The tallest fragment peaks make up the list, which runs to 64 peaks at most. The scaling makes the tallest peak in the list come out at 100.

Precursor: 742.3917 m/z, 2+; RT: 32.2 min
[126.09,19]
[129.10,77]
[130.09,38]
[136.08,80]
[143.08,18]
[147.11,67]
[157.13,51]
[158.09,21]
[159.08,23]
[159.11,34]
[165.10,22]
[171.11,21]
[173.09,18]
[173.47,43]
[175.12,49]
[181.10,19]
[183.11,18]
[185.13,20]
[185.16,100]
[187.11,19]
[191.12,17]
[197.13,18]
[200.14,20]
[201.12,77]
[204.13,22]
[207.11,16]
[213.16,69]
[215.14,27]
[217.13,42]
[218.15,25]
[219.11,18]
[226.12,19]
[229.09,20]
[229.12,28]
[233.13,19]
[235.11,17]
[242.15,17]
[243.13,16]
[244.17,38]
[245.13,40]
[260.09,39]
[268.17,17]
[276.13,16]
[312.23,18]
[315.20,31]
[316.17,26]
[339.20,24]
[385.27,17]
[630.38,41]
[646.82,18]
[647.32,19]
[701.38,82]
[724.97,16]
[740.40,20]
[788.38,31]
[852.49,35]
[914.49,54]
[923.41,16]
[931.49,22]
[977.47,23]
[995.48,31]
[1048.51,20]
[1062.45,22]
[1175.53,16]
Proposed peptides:
1. DINNINVPTTSPAK, 90%
Theoretical neutral mass: 1482.7678 Da
Mass error: +0.7 ppm
Backbone bonds with an ion: 6 of 13
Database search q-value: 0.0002
Order taken from the database: D1-I2, N3-I5, N6-V7, P8-S11
Peak labels:
129.10 → y1-H2O
130.09 → y1-NH3
147.11 → y1
200.14 → y2-H2O
201.12 → a2
218.15 → y2
229.12 → b2
315.20 → y3
701.38 → y7
914.49 → y9

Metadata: Protein digestion was performed with trypsin. Fragment spectra were generated by HCD and measured on Orbitrap Fusion.